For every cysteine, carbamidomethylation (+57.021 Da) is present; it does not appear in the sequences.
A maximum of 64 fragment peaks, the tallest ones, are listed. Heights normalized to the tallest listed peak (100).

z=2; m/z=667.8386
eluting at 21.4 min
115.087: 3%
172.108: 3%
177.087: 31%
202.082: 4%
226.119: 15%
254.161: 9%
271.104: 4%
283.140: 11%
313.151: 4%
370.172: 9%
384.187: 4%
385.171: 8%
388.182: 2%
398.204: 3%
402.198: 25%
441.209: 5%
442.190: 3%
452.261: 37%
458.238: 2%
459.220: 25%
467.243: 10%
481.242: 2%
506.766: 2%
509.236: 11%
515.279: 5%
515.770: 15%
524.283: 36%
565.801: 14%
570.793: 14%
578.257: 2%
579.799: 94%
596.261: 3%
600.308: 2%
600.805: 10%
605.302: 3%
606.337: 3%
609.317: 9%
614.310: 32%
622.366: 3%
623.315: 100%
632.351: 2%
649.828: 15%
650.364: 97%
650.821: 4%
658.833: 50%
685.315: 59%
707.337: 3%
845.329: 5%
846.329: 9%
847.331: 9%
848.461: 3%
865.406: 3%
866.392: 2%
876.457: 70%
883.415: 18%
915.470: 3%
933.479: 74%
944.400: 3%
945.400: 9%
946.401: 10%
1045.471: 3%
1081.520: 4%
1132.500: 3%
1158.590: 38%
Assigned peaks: 177.09 = y2; 402.20 = y4; 459.22 = y5; 685.32 = y7; 883.42 = y9; 1081.52 = y11; 254.16 = b2; 452.26 = b4; 650.36 = b6; 876.46 = b8; 933.48 = b9; 467.24 = b9^2+; 515.77 = b10^2+; 1158.59 = b11; 579.80 = b11^2+; 623.32 = b12^2+; 384.19 = y4-18; 385.17 = y4-17; 441.21 = y5-18; 442.19 = y5-17; 865.41 = y9-18; 866.39 = y9-17; 632.35 = b6-18; 915.47 = b9-18; 458.24 = b9-18^2+; 506.77 = b10-18^2+; 570.79 = b11-18^2+; 614.31 = b12-18^2+; 622.37 = a6; 848.46 = a8; 658.83 = precursor-18^2+; 226.12 = internal-PQ; 283.14 = internal-GPQ; 313.15 = internal-PQS; 370.17 = internal-GPQS; 509.24 = internal-PEGPQ
Ranked matches:
* RPPTPTPEGPQSA 99%
Modifications: none
Molecular formula: C57H91N17O20
Calculated monoisotopic mass: 1333.6626 Da
Precursor neutral mass: 1333.663 Da
Order not fixed by the main ion series: R1-P2, P3-T4, P5-T6, P7-E8

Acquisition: Recorded for this sample: run type: standard. Fragmented by HCD. The peptides are synthetic standards.